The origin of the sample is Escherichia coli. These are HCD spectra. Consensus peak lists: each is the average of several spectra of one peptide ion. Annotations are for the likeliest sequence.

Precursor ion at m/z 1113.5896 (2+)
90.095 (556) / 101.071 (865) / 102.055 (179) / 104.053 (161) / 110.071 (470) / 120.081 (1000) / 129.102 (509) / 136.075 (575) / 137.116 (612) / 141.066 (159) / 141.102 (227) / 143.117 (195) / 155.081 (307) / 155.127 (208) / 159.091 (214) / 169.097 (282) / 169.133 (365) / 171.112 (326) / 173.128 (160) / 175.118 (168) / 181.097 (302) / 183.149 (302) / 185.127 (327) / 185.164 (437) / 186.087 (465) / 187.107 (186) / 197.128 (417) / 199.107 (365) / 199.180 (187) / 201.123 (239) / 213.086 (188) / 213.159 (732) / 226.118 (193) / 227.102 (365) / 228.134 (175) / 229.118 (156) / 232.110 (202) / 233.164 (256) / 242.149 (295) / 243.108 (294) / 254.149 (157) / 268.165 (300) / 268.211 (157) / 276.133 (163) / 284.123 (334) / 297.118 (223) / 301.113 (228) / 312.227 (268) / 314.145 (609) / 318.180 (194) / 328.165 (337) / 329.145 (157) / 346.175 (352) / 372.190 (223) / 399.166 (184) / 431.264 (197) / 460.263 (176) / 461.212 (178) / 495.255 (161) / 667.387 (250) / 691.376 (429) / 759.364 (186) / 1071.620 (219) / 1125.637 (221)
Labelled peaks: 155.13 (y1+), 268.21 (y2+), 667.39 (y6+), 1125.64 (y10+), 186.09 (b2+), 314.15 (b3+), 461.21 (b4+), 137.12 (y1-H2O+), 297.12 (b3-NH3+), 101.07 (imm. Q), 102.06 (imm. E), 104.05 (imm. M), 120.08 (imm. F)
First choice: ANQFLGMEPLPTFIANDVIK(+8.01)
Match probability: 0.90
Modifications: a heavy SILAC label on K20
Calculated monoisotopic mass: 2225.1646 Da
Bonds covered: 7 of 19
From protein: NADPH:quinone oxidoreductase MdaB (mdaB, P0AEY5)
Protein positions: 154-173
Species: Escherichia coli